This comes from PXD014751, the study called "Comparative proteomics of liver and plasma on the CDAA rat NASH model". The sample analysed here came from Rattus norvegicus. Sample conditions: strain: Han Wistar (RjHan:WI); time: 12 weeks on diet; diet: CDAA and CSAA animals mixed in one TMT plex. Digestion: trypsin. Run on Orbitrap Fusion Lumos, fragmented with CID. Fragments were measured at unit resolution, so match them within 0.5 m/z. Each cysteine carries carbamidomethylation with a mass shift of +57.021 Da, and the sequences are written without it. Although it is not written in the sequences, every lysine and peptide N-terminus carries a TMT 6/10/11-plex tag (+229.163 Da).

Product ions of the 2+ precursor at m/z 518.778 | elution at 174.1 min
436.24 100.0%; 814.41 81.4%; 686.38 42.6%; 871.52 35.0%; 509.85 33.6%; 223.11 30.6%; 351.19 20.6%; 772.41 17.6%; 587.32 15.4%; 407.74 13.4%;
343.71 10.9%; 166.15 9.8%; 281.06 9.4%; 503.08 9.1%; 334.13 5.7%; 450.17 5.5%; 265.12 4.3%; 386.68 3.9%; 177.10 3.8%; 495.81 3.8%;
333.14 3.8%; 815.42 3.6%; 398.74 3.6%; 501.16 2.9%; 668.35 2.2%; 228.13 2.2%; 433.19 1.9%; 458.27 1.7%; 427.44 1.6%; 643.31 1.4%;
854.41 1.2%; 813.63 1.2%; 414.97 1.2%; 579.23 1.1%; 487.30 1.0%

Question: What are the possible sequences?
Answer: DIEVQGF 99%

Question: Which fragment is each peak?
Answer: 166.15: y1; 223.11: y2; 333.14: y3-H2O; 334.13: y3-NH3; 351.19: y3; 450.17: y4; 458.27: b2; 509.85: precursor-H2O++; 587.32: b3; 668.35: b4-H2O; 686.38: b4; 814.41: b5; 815.42: b5 13C; 854.41: b6-NH3; 871.52: b6